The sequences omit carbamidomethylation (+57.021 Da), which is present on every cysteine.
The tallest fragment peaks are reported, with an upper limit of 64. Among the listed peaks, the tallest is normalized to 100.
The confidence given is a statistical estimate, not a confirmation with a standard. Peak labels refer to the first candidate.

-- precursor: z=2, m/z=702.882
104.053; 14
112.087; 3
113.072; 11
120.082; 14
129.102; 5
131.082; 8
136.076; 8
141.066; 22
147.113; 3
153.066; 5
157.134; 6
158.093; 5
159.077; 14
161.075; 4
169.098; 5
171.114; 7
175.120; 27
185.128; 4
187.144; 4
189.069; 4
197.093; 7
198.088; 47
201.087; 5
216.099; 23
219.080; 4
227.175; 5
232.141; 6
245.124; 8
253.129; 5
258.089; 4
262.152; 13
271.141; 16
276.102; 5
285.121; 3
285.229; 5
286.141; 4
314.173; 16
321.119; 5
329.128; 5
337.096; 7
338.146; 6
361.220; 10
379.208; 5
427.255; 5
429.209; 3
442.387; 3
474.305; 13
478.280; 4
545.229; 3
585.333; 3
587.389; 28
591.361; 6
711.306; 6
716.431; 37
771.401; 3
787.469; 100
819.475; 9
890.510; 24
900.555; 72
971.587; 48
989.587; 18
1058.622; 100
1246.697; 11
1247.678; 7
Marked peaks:
mz,ion
104.053,imm M
112.087,imm R-17
131.082,a2
141.066,b2-18
157.134,internal-AL-28
158.093,y1-17
159.077,b2
161.075,internal-GM-28
175.120,y1
185.128,internal-AL
189.069,internal-GM
198.088,b3-18
201.087,internal-AE
216.099,b3
219.080,internal-MS
227.175,internal-LL
245.124,y2-17
258.089,internal-GMS-18
262.152,y2
276.102,internal-GMS
314.173,internal-LAE
329.128,b4-18
361.220,y3
427.255,internal-LAEL
474.305,y4
587.389,y5
716.431,y6
787.469,y7
900.555,y8
971.587,y9
1058.622,y10
1246.697,y12
Possible sequences:
1) GTGMSALAELLVSR (confident, 99%)
Mods: none | Chemical formula: C59H105N17O20S | Explained intensity: 75% | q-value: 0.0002 | Source protein: UDP-N-acetylmuramate--L-alanine ligase (murC, A0AAE6M749) | Protein positions: 22-35

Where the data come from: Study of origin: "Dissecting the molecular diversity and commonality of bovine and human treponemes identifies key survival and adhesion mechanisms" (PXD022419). Recorded for this sample: material: cell pellet. The protease here was trypsin. Recorded on Q Exactive.